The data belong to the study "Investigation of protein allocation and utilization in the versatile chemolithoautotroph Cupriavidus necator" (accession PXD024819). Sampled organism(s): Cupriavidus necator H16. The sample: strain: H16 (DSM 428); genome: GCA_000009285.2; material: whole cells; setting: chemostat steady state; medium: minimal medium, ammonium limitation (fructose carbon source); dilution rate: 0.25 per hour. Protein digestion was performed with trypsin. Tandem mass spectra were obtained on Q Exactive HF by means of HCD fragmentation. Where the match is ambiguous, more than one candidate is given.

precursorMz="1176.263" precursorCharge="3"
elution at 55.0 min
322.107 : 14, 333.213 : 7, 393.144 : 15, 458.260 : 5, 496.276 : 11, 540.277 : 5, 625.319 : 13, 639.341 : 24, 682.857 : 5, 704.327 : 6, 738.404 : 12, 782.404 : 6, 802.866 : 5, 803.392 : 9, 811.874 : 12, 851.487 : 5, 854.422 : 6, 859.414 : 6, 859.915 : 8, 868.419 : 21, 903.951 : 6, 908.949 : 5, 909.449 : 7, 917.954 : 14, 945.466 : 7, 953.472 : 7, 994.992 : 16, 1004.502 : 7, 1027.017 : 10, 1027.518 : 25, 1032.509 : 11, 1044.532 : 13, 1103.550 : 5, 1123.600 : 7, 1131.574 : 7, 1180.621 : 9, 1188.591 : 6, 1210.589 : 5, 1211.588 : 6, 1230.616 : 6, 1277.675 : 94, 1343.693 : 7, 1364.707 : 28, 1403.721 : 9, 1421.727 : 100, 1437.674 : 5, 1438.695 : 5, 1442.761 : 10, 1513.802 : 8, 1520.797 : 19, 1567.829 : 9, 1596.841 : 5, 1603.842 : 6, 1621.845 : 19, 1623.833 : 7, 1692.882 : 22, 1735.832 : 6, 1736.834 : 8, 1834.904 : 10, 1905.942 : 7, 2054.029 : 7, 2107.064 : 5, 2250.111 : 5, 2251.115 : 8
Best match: SSM(+15.99)APTLVFDRESGQLVATVGSPGGSQIIEYVSK (confident, 99%)
Modifications: oxidation on M3
Formula: C153H248N40O53S
Backbone bonds with an ion: 20 of 33
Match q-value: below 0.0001
From protein: Glutathione hydrolase proenzyme (ggt, Q0KCN2)
Position in protein: 504-537
Observed mass: 3525.767 Da
Stretches of unproven order: S1-M3, P5-L7, F9-S13, G14-Q15, G25-Q27, V32-K34
Annotation: [(322.11, "b3"), (333.21, "y3"), (393.14, "b4"), (496.28, "y4"), (540.28, "int. PGGSQI"), (625.32, "y5"), (639.34, "y12²⁺"), (682.86, "y13²⁺"), (704.33, "b7"), (738.40, "y6"), (802.87, "b15-H2O²⁺"), (803.39, "b8"), (811.87, "b15²⁺"), (851.49, "y7"), (859.41, "b16-H2O²⁺"), (859.92, "b16-H2O²⁺ iso1"), (868.42, "b16²⁺"), (908.95, "b17-H2O²⁺"), (909.45, "b17-NH3²⁺"), (917.95, "b17²⁺"), (953.47, "b18²⁺"), (994.99, "b19-H2O²⁺"), (1044.53, "b20-H2O²⁺"), (1123.60, "y10"), (1180.62, "y11"), (1277.68, "y12"), (1364.71, "y13"), (1403.72, "y14-H2O"), (1421.73, "y14"), (1437.67, "b13"), (1520.80, "y15"), (1567.83, "y30²⁺"), (1603.84, "y16-H2O"), (1621.85, "y16"), (1692.88, "y17"), (1735.83, "b16"), (1736.83, "b16 iso1"), (1834.90, "b17"), (1905.94, "b18"), (2250.11, "b22"), (2251.12, "b22 iso1")]